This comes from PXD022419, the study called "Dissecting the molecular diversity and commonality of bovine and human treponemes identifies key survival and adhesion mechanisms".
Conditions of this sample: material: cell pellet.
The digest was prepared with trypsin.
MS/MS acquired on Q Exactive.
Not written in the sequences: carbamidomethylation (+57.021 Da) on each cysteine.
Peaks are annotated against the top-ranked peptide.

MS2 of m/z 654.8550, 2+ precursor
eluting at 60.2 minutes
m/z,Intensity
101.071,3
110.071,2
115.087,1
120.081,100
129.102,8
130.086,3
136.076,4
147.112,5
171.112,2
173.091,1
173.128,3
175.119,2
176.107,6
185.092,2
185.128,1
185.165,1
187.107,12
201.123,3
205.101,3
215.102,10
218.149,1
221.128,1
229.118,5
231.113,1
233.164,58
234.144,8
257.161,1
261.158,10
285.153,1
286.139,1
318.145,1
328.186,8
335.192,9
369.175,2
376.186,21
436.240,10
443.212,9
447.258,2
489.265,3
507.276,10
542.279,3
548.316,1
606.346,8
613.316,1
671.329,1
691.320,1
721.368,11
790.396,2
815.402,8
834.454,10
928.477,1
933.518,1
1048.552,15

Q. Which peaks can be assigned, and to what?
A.
- y1, 147.112
- y2, 234.144
- y3, 335.192
- y4, 436.240
- y5, 507.276
- y6, 606.346
- y7, 721.368
- y8, 834.454
- y9, 933.518
- y10, 1048.552
- b2, 261.158
- b3, 376.186
- y1-H2O, 129.102
- y1-NH3, 130.086
- y5-H2O, 489.265
- a2, 233.164
- VA internal, 171.112
- AT internal, 173.091
- DV-CO internal, 187.107
- ID-CO internal, 201.123
- DV internal, 215.102
- ID internal, 229.118
- DVA internal, 286.139
- IDV internal, 328.186
- DVID internal, 443.212
- imm F, 120.081

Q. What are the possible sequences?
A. FIDVIDVATTSK [confident]